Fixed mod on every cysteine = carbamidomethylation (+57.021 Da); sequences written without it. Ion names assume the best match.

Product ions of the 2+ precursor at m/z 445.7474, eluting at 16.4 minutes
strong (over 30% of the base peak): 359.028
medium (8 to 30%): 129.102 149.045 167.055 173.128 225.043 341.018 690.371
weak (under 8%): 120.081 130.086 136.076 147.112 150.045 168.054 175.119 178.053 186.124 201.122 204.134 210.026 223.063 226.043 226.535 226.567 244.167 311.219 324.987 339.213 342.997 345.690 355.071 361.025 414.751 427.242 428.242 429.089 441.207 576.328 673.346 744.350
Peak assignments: {"y1 +R": 175.119, "y4 +CLK": 576.328, "y5 +N": 690.371, "y5++": 345.690, "b2 +SL": 201.122, "y5-NH3": 673.346, "a2": 173.128}
Candidates: {"SLNCLKR": "medium"}
Neutral mass: 889.480 Da

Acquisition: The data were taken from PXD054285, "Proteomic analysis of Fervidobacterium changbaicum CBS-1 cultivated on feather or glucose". Source species: Fervidobacterium changbaicum. Experimental condition: strain: CBS-1; genome: CP026721. Proteins were proteolysed with trypsin. Tandem mass spectra were obtained on Orbitrap Exploris 480.